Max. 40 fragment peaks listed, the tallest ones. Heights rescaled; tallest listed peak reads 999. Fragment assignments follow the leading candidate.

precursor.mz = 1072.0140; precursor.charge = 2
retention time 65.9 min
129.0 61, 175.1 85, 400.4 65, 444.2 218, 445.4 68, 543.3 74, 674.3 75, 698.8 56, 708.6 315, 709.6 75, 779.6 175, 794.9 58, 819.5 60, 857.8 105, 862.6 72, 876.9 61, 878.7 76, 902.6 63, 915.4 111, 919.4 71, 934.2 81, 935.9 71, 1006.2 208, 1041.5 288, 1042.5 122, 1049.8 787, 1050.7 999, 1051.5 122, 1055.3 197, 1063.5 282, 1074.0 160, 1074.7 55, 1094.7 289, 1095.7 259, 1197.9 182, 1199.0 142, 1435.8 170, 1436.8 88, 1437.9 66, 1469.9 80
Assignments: {"175.1": "y_1", "708.6": "y_6", "1094.7": "y_10", "1469.9": "y_13", "444.2": "b_4", "543.3": "b_5", "674.3": "b_6", "1049.8": "b_9", "1435.8": "b_13", "445.4": "b_4 M+1", "709.6": "y_6 M+1", "1436.8": "b_13 M+1"}
Leading candidate: TRADVMPYDTGIDSTMLTR (prob. 90%)
Modified residues: none
Precursor error: +2.3 ppm
Share of listed intensity explained: 35%
Bonds covered: 6 of 18
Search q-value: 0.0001
From protein: 2-isopropylmalate synthase (leuA, A0A2N9AQT8)

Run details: Derived from Methylorubrum extorquens PA1. Sample details: strain: PA1; material: bacterial cells. Proteins were subjected to digestion with trypsin. The measurements used Orbitrap Fusion as the mass spectrometer and HCD for fragmentation. MS2 resolution: low (0.5 m/z tolerance).